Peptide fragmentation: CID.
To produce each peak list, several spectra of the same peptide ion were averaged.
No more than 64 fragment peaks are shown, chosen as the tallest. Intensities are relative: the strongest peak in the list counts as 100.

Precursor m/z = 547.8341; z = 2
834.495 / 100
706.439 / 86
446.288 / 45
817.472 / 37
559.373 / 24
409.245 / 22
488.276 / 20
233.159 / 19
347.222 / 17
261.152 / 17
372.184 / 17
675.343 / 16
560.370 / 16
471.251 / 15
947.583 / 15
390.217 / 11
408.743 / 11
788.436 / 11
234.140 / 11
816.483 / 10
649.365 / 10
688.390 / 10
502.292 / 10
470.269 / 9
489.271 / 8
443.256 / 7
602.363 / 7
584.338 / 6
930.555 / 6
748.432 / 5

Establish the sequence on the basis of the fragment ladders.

The neutral mass of the precursor (m/z 547.8341, 2+) is 1093.654 Da.

With water plus a proton (19.018) as the starting point, the y ladder from the C-terminus reads:
y2 234.140: +215.122 = a mass that would fit K + S
y3 347.222: +113.082 = L/I
y4 446.288: +99.066 = V
y5 559.373: +113.085 = L/I
y6 706.439: +147.066 = F
y7 834.495: +128.056 = Q
y8 947.583: +113.088 = L/I
How far from the last y ion to MH+? 147.08 = F

b series, read from the N-terminus, beginning at a proton (1.007):
b2 261.152: +260.145 = a mass that would fit F + L/I
b(n) 649.365: +388.213 = a stretch that the mass alone does not identify
b(n) 748.432: +99.067 = V
End of the b ladder to MH+ - H2O: 328.22 = a stretch that the mass alone does not identify

The steps fix FLQFLVL<215.122>, where a mass stands for residues that they leave open. L is written for L/I.

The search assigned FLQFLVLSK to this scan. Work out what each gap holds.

215.122 = SK (calculated 215.127)
The whole peptide comes to 1093.654 Da, against 1093.654 measured.

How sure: confident
Matched peaks:
234.140	y2
347.222	y3
446.288	y4
559.373	y5
706.439	y6
834.495	y7
947.583	y8
261.152	b2
649.365	b5
748.432	b6
816.483	y7-H2O
817.472	y7-NH3
408.743	y7-H2O(2+)
409.245	y7-NH3(2+)
372.184	b3-NH3
930.555	b8-H2O
233.159	a2
488.276	internal-QFLV
502.292	internal-LQFL
560.370	y5 isotope